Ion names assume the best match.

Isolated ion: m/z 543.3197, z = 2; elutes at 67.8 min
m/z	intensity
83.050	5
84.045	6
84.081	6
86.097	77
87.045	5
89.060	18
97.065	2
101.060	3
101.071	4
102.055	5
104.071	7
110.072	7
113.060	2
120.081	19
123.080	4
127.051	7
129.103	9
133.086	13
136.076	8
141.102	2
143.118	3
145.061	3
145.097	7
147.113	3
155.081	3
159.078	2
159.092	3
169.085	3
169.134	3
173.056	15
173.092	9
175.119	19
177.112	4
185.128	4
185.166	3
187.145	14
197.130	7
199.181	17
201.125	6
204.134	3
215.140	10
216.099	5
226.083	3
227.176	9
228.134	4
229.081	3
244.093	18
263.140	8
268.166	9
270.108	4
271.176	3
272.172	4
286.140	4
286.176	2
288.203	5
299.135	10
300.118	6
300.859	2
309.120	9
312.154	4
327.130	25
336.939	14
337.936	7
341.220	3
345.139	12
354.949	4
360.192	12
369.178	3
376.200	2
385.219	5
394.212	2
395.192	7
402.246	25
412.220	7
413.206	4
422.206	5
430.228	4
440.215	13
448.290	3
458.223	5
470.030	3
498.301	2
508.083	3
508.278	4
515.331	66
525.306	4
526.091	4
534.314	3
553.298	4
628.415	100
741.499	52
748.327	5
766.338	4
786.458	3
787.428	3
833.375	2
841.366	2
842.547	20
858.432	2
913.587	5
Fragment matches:
175.119,y1+ +R
288.203,y2+ +L
402.246,y3+ +N
515.331,y4+ +L
628.415,y5+ +L
741.499,y6+ +L
842.547,y7+ +T
913.587,y8+ +A
173.056,b2+ +GN(deam)
244.093,b3+ +A
345.139,b4+ +T
458.223,b5+ +L
271.176,y2-NH3+
385.219,y3-NH3+
498.301,y4-NH3+
448.290,y8-H2O++
226.083,b3-H2O+
327.130,b4-H2O+
440.215,b5-H2O+
553.298,b6-H2O+
145.061,a2+
216.099,a3+
430.228,a5+
534.314,parent-H2O++
145.097,int. AT-CO
155.081,int. AT-H2O
173.092,int. AT
187.145,int. TL-CO
197.130,int. TL-H2O
199.181,int. LL-CO
215.140,int. TL
227.176,int. LL
228.134,int. LN
268.166,int. ATL-H2O
286.176,int. ATL
341.220,int. LLN
86.097,immonium L/I
Leading candidate: GN(deam)ATLLLNLR
P(correct): 0.99
Mass error: +0.7 ppm | Explained intensity: 64%

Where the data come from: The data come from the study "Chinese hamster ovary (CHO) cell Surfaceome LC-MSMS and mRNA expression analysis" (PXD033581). The sample material stems from Cricetulus griseus. Digest: trypsin. Spectra were acquired on Q Exactive HF-X.